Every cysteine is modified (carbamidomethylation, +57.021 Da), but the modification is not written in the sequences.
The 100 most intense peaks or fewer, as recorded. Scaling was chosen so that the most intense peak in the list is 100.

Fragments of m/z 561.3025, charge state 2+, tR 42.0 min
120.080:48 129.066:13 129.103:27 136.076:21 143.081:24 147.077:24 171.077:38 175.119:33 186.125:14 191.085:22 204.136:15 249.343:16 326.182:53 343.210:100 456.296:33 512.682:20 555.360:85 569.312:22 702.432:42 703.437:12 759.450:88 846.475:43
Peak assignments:
| m/z | ion |
|---|---|
| 343.210 | y3 |
| 759.450 | y7 |
| 555.360 | y5 |
| 326.182 | y3-NH3 |
| 120.080 | immonium F |
| 846.475 | y8 |
| 702.432 | y6 |
| 456.296 | y4 |
| 175.119 | y1 |
| 147.077 | a2 |
| 703.437 | y6 13C |
Leading candidate: SSTSGFVIPAR (99%)
PTMs: none
Precursor mass error: +2.5 ppm
Cleavages seen: 7 of 10
Protein match: Phosphate/phosphite/phosphonate ABC transporter, periplasmic binding protein (HMPREF9195_00024, A0AA87TFY4)
Position in protein: 173-183
Neutral mass: 1120.590 Da

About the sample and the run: Enzyme used for proteolysis: trypsin. The instrument in this experiment was Q Exactive.